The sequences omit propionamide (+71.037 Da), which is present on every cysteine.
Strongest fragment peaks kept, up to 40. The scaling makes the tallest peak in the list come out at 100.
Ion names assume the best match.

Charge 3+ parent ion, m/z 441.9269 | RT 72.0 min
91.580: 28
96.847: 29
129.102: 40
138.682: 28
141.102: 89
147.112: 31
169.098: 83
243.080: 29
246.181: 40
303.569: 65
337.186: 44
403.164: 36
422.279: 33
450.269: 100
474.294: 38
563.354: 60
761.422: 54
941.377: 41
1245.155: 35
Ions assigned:
y1-18	129.102
a2	141.102
y1	147.112
b2	169.098
y2	246.181
b4	337.186
internal TWD	403.164
a5	422.279
b5	450.269
y4	474.294
b6	563.354
y6	761.422
First choice: APPALLTWDIVK
Reliability: 99%
Formula: C64H102N14O16 | Matched intensity: 72% | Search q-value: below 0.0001 | Taxon: Bos taurus | Neutral mass: 1322.759 Da | Order taken from the database: A1-P2, P3-A4, T7-W8, D9-I10

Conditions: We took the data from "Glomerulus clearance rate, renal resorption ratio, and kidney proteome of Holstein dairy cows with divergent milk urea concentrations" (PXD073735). The sample originates from Bos taurus. Recorded for this sample: strain: German Holstein; material: kidney cortex and medulla; medium: total mixed ration, 15% crude protein. Digestion: trypsin. The instrument was Q Exactive HF.